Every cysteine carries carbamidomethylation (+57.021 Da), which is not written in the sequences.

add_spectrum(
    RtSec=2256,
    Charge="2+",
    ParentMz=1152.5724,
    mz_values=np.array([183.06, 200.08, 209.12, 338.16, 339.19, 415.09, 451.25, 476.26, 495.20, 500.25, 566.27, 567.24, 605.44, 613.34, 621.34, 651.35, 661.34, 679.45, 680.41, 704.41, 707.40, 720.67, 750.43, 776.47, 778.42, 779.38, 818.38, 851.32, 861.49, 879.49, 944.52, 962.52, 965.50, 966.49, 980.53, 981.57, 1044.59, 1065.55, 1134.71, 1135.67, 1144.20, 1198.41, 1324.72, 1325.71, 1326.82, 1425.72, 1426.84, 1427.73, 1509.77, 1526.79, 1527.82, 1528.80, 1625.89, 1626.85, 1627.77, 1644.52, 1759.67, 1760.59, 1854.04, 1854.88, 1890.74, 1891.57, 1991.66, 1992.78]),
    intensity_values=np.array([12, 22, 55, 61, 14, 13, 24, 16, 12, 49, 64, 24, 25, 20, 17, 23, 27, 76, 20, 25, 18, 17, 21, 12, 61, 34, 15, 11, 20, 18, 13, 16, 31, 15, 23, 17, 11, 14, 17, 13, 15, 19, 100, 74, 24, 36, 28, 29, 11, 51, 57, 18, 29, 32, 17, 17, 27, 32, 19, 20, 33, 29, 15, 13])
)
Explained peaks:
m/z 1324.72: y11
m/z 679.45: b6
m/z 1325.71: y11 13C
m/z 566.27: b5
m/z 338.16: b3
m/z 778.42: b7
m/z 1527.82: y13 13C
m/z 209.12: b2
m/z 1526.79: y13
m/z 1425.72: y12
m/z 779.38: b7 13C
m/z 1626.85: y14 13C
m/z 965.50: y8
m/z 1625.89: y14
m/z 1426.84: y12 13C
m/z 661.34: b6-H2O
m/z 704.41: y6
m/z 605.44: y5 or y10-H2O++
m/z 451.25: b4
m/z 567.24: b5 13C
m/z 980.53: b9
m/z 651.35: a6
m/z 750.43: a7
m/z 680.41: b6 13C
m/z 861.49: b8-H2O
m/z 1854.88: y16 13C
m/z 1854.04: y16
m/z 879.49: b8
m/z 981.57: b9 13C
m/z 962.52: b9-H2O
m/z 476.26: y4
m/z 966.49: y8 13C
m/z 818.38: y7
m/z 1509.77: y13-NH3
Peptide: AHELDLVTTPYVFNVEEAEK
P(correct): 99%
Precursor error: -0.8 ppm
Explained intensity: 67%
Cleavages seen: 12 of 19
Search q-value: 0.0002
Precursor neutral mass: 2303.130 Da
Residues whose order the peaks leave open: A1-H2, P10-V12, V15-E16, E17-K20

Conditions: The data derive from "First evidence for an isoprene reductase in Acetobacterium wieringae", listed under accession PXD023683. Pooled cell aggregates bead-beaten, 30 kDa filter washed, FASP with DTT/iodoacetamide and trypsin; nanoLC C18 30 min gradient, Orbitrap Fusion Lumos positive ESI data-dependent acquisition, label-free. Recorded for this sample: organism: enrichment culture (Acetobacterium wieringae and Comamonas sp.); material: cells; medium: H2/bicarbonate minimal medium; treatment: isoprene; time: 10 days. Protease used: trypsin. Run on Orbitrap Fusion Lumos, fragmented with HCD. Fragment m/z values are accurate only to about 0.5.